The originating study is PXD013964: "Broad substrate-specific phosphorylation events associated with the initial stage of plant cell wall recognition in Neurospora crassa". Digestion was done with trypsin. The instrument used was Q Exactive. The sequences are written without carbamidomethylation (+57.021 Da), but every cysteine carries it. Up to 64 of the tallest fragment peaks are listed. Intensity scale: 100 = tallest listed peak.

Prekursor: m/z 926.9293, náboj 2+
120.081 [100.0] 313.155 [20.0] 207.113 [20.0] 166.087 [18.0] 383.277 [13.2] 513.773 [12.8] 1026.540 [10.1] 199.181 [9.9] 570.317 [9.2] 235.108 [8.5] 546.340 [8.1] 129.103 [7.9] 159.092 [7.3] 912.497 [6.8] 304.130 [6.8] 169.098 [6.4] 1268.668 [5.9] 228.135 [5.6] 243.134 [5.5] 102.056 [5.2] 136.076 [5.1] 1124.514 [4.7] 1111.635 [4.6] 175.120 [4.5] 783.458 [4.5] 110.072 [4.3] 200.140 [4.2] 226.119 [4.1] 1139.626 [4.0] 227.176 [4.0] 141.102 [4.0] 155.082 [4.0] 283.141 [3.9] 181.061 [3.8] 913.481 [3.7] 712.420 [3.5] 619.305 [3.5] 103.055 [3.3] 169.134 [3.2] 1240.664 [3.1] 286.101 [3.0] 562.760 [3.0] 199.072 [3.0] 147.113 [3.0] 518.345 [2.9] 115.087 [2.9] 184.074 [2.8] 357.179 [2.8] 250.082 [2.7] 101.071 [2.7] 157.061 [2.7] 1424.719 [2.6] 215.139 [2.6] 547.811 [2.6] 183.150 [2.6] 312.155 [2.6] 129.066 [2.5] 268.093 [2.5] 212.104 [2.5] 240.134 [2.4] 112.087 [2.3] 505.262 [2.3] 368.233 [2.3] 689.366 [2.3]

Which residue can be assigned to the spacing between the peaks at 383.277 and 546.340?
That is a gap of 163.063, so it matches tyrosine (Y) (residue mass 163.063).

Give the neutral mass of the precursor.
The calculation (m/z − 1.00728) × 2 returns 1851.844 Da.

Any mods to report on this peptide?
Yes, the following: phosphorylation on S6.

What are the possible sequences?
LIRYPS[Phospho]AENLESSFF (high, 99%)

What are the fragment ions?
{"y1+ +F": 166.09, "y2+ +F": 313.16, "b2+ +LI": 227.18, "b3+ +R": 383.28, "b4+ +Y": 546.34, "b9+": 1124.51, "b9++": 562.76, "b10++ +L": 619.31, "b6-H3PO4+": 712.42, "b7-H3PO4+": 783.46, "b8-H3PO4+": 912.50, "b9-H3PO4+": 1026.54, "b9-H3PO4++": 513.77, "b10-H3PO4+": 1139.63, "b10-H3PO4++": 570.32, "b11-H3PO4+": 1268.67, "a2+": 199.18, "a4+": 518.35, "internal NL-CO": 200.14, "internal SF-CO": 207.11, "internal LE-CO": 215.14, "internal NL": 228.14, "internal SF": 235.11, "internal LE": 243.13, "internal ENL": 357.18, "immonium E": 102.06, "immonium R-NH3": 112.09, "immonium F": 120.08, "immonium Y": 136.08}